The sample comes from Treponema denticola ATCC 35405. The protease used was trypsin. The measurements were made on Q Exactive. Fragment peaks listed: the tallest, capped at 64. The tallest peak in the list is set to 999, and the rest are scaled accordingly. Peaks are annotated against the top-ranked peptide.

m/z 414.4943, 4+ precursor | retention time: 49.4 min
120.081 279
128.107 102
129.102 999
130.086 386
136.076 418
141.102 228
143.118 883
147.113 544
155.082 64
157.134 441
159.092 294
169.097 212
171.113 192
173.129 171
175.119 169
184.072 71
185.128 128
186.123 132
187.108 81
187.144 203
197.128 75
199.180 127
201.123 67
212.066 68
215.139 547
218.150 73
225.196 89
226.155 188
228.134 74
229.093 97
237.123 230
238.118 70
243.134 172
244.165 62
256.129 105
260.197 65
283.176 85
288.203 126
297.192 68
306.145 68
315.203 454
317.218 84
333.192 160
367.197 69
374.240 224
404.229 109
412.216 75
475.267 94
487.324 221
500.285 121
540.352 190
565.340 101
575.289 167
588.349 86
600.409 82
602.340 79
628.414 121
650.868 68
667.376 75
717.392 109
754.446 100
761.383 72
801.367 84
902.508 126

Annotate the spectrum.
129.102 is y1-H2O, 130.086 is y1-NH3, 136.076 is Imm-Y, 143.118 is a2, 147.113 is y1, 171.113 is b2, 201.123 is y2-NH3, 218.150 is y2, 238.118 is int PAS-H2O, 256.129 is int PAS, 297.192 is y3-H2O, 315.203 is y3, 540.352 is y5, 602.340 is y11^2, 650.868 is y12^2, 754.446 is y7

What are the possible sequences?
GLALPASYKDVPKPAK (99%)

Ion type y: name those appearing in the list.
y1, y2, y3, y5, y7, y11 and y12.

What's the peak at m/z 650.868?
That peak, m/z 650.868, is y12^2: the last 12 residues (PASYKDVPKPAK), charge 2+.

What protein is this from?
Thiamine ABC transporter, thiamine-binding protein (TDE_0143, Q73RE6), residues 299 to 314.